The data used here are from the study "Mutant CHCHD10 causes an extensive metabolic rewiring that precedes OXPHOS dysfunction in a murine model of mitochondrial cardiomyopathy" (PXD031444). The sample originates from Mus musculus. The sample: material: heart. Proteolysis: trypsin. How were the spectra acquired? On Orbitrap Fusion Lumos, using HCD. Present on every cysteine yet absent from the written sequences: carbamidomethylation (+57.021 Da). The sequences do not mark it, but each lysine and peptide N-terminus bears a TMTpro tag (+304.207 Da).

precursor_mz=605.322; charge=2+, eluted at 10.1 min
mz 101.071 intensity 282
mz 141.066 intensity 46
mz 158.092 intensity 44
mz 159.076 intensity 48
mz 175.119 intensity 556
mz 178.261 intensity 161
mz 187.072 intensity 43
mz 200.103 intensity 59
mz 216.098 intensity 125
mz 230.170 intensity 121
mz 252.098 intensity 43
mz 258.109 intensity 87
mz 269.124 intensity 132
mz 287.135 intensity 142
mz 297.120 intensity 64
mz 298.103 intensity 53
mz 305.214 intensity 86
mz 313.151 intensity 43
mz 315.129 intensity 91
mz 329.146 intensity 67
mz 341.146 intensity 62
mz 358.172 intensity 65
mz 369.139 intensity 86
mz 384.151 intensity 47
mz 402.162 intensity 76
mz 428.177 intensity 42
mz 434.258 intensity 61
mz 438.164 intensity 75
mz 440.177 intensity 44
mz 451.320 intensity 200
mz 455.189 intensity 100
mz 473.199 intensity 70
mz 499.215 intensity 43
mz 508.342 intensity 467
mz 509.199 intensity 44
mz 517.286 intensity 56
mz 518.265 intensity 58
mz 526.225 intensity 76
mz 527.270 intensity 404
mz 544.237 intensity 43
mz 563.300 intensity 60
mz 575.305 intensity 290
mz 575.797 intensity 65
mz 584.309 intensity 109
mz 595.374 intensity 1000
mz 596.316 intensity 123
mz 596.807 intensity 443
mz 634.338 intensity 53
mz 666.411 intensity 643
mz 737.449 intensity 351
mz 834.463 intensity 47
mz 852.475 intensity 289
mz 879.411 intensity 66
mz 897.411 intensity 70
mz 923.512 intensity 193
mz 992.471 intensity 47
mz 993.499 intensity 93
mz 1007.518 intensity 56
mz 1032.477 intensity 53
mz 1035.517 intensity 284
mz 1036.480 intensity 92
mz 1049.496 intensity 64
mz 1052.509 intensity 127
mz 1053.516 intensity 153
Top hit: EEAMNRR (fairly high, 95%)
Calculated mass: 1208.6256 Da | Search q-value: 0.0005 | From protein: 26S proteasome non-ATPase regulatory subunit 9 (Psmd9, Q9CR00) | Order not fixed by the main ion series: M4-R6
Peak labels: y1-NH3 (158.092), y1 (175.119), tag ion (305.214), b1 (434.258), b6 2+ (518.265), b2 (563.300), precursor-H2O 2+ (596.316), precursor-NH3 2+ (596.807), b3 (634.338), b6 (1035.517)